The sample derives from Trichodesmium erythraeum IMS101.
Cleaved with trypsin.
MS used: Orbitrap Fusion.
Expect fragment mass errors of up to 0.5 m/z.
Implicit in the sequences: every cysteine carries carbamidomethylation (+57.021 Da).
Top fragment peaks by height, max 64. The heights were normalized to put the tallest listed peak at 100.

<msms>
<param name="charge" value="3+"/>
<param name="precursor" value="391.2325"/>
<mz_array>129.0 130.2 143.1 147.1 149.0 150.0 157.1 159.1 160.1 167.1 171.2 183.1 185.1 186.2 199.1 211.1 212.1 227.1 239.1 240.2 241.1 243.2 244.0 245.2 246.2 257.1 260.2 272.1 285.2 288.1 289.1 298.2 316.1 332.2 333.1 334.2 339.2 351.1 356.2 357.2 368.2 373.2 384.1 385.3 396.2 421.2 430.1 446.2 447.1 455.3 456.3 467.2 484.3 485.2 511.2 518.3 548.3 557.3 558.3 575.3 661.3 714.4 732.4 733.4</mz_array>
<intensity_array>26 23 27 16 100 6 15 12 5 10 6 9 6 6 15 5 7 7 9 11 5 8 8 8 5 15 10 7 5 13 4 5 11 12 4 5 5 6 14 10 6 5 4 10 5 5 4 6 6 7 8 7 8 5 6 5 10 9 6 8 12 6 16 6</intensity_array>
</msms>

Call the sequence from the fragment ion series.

At charge 3+, a precursor m/z of 391.2325 gives a neutral mass of 1170.676 Da.

y ions, from the C-terminus, starting at water plus a proton (19.018):
y1 147.1: +128.1 = K/Q
y2 260.2: +113.1 = L/I
y3 446.2: +186.0 = W
y4 575.3: +129.1 = E
From the end of the y ladder to the whole peptide (MH+): 596.4 = an unread stretch

b series read N-terminus first; origin at a proton (1.007):
b2 257.1: +256.1 = tentatively K/Q + K/Q
b3 385.3: +128.2 = K/Q
b4 484.3: +99.0 = V

The complement of y 575.3 lies 113.1 from b 484.3: L/I

Combined: (256.1 Da)(K/Q)VLEWL(K/Q). These steps give only the mass of each gap. L is written for L/I.

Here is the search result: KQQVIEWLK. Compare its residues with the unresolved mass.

The gap of 256.1 is KQ, calculated 256.154.
The whole peptide comes to 1170.676 Da, against 1170.676 measured.

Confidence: almost certain, 99%
Explained peaks: b(2)^2 or y(1)-H2O = 129.0; y(1) = 147.1; immonium W = 159.1; b(2)-H2O = 239.1; b(2)-NH3 = 240.2; b(2) = 257.1; y(2) = 260.2; y(4)^2 = 288.1; b(3)-NH3 = 368.2; b(3) = 385.3; y(3) = 446.2; b(4) = 484.3; y(4) = 575.3